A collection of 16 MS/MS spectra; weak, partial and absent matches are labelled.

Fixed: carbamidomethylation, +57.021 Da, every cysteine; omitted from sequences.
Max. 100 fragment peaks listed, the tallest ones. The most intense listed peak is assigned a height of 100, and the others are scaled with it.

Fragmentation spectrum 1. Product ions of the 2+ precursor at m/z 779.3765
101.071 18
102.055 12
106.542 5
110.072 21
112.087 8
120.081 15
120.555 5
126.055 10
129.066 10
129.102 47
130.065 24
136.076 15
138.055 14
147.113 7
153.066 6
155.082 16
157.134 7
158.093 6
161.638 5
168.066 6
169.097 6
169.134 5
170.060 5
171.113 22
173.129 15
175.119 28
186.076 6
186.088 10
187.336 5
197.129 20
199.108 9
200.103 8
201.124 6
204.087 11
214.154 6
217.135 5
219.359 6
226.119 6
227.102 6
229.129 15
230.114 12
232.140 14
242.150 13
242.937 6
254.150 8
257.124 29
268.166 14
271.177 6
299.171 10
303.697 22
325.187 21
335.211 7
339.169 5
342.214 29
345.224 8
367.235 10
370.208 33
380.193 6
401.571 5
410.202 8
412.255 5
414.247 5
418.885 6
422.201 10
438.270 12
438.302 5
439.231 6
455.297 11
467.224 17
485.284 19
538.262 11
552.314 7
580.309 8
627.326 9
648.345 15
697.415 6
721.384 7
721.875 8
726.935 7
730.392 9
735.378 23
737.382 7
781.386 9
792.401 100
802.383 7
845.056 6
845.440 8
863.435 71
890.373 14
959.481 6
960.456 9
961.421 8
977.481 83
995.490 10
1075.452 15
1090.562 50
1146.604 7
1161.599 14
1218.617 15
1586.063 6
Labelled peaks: none
Leading candidate: unknown

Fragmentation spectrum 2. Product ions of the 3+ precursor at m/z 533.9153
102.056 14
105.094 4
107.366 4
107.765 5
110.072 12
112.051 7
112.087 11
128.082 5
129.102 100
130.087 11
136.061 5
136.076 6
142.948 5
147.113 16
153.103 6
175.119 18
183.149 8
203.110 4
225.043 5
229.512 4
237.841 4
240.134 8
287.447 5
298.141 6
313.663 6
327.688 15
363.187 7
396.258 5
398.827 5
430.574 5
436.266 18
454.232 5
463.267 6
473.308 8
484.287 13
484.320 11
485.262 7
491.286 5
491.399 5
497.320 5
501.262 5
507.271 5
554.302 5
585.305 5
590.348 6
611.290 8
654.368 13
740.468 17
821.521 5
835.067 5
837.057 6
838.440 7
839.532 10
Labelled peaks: none
Leading candidate: no confident match

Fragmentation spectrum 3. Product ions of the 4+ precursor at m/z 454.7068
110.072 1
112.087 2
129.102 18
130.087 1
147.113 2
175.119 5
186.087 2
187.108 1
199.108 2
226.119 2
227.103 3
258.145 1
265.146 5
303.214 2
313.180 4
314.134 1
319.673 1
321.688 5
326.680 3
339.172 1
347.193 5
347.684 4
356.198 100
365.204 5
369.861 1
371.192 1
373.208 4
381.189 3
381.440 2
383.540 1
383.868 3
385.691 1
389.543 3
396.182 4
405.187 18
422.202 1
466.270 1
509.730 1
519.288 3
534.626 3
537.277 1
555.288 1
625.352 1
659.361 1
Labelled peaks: none
Leading candidate: no confident match

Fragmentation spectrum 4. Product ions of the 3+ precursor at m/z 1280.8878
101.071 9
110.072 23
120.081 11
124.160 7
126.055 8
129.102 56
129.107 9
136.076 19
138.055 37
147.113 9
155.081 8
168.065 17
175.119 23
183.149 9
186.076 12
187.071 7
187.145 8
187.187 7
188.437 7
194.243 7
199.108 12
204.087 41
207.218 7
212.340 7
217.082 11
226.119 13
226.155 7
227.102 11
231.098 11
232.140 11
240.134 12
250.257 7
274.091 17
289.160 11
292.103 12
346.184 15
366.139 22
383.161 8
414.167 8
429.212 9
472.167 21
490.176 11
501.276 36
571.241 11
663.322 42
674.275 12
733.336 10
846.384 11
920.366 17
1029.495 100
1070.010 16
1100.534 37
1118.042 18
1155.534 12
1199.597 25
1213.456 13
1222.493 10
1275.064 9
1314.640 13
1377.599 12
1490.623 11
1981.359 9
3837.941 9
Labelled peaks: none
Leading candidate: no reliable match

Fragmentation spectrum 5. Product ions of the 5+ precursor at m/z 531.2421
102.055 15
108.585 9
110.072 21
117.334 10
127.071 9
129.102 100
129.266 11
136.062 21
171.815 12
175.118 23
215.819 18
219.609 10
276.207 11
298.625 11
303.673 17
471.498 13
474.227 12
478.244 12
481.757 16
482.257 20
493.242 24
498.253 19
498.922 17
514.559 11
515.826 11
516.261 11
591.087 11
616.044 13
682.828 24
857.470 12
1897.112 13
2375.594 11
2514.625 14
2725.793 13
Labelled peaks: none
Leading candidate: no confident match

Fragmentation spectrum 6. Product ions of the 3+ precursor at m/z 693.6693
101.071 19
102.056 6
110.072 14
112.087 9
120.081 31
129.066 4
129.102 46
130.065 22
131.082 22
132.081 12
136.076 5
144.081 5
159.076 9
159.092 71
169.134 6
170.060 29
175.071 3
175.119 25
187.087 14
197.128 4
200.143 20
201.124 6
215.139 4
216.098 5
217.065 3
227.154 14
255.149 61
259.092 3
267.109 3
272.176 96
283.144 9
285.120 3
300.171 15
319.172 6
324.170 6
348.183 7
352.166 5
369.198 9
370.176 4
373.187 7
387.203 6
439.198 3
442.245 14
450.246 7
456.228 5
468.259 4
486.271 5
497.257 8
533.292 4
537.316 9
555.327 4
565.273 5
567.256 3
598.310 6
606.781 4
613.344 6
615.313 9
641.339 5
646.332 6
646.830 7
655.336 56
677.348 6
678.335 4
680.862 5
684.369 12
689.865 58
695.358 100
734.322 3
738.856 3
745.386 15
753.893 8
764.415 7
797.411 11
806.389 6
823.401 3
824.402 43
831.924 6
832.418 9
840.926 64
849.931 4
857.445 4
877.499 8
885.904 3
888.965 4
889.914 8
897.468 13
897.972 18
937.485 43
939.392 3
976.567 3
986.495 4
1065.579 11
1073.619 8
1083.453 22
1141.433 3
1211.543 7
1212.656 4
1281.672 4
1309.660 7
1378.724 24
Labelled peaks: none
Leading candidate: unknown

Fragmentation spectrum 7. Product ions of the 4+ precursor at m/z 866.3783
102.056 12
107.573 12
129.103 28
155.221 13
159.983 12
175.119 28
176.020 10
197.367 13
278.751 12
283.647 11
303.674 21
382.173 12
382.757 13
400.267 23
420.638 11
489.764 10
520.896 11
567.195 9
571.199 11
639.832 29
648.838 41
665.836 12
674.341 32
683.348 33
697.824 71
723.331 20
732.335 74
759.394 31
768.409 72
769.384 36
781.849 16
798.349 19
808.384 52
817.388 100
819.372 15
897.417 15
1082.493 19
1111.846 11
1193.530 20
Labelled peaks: none
Leading candidate: unidentified

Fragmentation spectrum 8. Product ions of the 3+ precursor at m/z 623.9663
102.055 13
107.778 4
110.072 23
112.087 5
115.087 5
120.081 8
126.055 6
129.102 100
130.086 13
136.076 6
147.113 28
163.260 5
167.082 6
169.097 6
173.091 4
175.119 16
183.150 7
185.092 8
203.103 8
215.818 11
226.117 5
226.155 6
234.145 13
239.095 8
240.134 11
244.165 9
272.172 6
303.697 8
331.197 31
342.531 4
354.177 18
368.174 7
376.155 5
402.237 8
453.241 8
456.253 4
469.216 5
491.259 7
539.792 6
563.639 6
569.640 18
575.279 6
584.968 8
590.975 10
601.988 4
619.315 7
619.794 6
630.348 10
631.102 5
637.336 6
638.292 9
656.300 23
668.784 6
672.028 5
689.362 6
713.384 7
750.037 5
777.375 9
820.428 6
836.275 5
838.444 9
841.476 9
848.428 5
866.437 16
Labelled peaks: none
Leading candidate: unknown

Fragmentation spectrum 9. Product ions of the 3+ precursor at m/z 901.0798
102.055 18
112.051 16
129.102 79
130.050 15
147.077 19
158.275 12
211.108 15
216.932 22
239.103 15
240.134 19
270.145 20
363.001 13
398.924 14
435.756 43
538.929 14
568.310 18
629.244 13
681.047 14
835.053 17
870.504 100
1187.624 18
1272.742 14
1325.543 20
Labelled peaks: none
Leading candidate: unassigned

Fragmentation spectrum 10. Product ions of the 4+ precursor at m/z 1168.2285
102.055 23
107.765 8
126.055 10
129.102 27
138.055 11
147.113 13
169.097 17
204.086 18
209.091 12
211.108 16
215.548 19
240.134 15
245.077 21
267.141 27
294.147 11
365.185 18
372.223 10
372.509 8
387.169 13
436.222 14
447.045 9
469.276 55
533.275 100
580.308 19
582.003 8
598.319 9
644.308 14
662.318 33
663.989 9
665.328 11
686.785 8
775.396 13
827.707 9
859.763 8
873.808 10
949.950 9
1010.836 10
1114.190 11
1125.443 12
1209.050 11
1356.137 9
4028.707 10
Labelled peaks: none
Leading candidate: unassigned

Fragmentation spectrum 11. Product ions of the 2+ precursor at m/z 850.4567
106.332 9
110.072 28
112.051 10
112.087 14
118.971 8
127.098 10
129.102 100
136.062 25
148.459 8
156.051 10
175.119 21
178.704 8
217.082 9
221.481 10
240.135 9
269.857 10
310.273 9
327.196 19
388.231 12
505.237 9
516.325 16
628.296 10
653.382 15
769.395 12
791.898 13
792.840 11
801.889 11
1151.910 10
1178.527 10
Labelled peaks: none
Leading candidate: no reliable match

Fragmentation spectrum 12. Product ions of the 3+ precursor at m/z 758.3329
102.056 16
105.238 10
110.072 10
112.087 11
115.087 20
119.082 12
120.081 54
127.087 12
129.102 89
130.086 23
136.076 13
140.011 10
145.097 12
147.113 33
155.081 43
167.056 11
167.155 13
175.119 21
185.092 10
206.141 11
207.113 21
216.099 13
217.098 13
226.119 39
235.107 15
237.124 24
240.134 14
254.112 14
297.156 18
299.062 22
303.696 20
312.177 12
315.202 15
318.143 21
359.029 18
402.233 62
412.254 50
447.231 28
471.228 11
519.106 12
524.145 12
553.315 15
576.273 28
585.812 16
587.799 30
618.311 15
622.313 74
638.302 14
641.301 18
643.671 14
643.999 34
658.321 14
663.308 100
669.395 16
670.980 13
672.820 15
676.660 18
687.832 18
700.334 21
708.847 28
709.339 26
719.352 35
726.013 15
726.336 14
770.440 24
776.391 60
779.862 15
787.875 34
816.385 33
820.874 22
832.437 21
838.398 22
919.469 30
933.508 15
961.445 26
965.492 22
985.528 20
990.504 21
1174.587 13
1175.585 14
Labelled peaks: none
Leading candidate: unknown

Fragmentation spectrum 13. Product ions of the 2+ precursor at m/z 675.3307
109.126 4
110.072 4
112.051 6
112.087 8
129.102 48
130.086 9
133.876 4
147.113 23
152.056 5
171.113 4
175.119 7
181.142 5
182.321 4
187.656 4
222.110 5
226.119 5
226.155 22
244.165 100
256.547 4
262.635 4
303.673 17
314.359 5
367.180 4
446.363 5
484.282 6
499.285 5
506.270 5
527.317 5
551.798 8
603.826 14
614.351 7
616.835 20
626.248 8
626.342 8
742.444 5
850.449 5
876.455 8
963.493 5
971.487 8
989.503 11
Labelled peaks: none
Leading candidate: no peptide assigned

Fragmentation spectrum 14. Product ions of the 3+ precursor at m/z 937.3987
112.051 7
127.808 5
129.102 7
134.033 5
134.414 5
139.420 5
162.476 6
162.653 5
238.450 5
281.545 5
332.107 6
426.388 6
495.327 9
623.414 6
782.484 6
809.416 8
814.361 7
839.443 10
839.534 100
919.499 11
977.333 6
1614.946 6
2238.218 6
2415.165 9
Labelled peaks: none
Leading candidate: unidentified

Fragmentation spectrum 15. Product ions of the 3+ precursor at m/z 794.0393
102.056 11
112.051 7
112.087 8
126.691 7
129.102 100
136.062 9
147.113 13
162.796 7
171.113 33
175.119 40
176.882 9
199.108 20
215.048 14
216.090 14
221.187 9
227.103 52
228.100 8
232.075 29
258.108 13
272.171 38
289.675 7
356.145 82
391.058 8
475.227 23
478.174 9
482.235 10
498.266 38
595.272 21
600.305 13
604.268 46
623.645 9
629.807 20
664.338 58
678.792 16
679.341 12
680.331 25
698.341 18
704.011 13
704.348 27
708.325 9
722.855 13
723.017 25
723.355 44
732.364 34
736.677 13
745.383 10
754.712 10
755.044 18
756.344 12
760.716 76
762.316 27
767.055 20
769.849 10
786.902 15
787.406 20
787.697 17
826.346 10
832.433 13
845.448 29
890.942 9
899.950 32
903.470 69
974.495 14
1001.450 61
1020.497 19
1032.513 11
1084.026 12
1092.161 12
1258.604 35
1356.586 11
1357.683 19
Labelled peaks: none
Leading candidate: none found

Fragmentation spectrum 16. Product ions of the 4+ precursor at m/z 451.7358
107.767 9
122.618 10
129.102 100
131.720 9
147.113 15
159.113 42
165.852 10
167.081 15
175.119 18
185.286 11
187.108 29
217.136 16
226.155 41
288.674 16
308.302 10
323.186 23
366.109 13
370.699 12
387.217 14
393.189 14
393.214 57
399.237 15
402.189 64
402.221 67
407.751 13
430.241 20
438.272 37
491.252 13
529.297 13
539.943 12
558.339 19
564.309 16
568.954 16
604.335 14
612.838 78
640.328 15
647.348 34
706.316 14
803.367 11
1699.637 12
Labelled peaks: none
Leading candidate: unidentified

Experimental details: The material is from Homo sapiens. Instrument of acquisition: Q Exactive HF.